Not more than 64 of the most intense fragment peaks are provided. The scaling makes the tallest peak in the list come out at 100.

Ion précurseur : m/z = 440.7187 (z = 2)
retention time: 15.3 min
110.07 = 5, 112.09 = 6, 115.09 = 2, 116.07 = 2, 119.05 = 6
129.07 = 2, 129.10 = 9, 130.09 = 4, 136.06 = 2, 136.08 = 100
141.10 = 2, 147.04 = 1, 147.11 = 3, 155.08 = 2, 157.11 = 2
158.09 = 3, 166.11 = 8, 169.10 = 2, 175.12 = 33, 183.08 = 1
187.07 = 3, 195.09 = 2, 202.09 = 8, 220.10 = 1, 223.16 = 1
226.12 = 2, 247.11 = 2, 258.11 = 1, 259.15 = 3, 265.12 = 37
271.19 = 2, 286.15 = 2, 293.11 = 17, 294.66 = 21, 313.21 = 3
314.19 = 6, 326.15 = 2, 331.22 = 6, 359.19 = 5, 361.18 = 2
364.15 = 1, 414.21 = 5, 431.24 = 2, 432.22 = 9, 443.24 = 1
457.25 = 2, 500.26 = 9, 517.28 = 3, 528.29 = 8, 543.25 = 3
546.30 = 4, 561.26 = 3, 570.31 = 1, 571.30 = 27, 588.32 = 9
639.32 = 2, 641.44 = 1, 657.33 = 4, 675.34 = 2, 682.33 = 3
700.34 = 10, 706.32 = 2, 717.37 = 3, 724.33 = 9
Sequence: YEAGERR
Match probability: 0.50
Other candidates: YEGAERR, probability 0.25; none of these, probability 0.25
The order of two neighbouring residues is in doubt.
Interpreted peaks (first sequence): 175.12: y1 | 331.22: y2 | 517.28: y4 | 259.15: y4 2+ | 588.32: y5 | 294.66: y5 2+ | 717.37: y6 | 359.19: y6 2+ | 293.11: b2 | 364.15: b3 | 706.32: b6 | 157.11: y1-H2O | 158.09: y1-NH3 | 313.21: y2-H2O | 314.19: y2-NH3 | 443.24: y3-NH3 | 500.26: y4-NH3 | 570.31: y5-H2O | 571.30: y5-NH3 | 286.15: y5-NH3 2+ | 700.34: y6-NH3 | 265.12: a2 | 129.07: int(AG) | 187.07: int(GE) | 258.11: int(EAG) | 414.21: int(AGER) | 112.09: Imm-R-NH3 | 136.08: Imm-Y

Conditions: Organism of origin: Mus musculus. Conditions of this sample: strain: C57BL/6J; material: isolated lung alveolar type 2 cells; genotype: wild type (WT/CreERT). Enzyme: trypsin. Acquired on Q Exactive HF with HCD.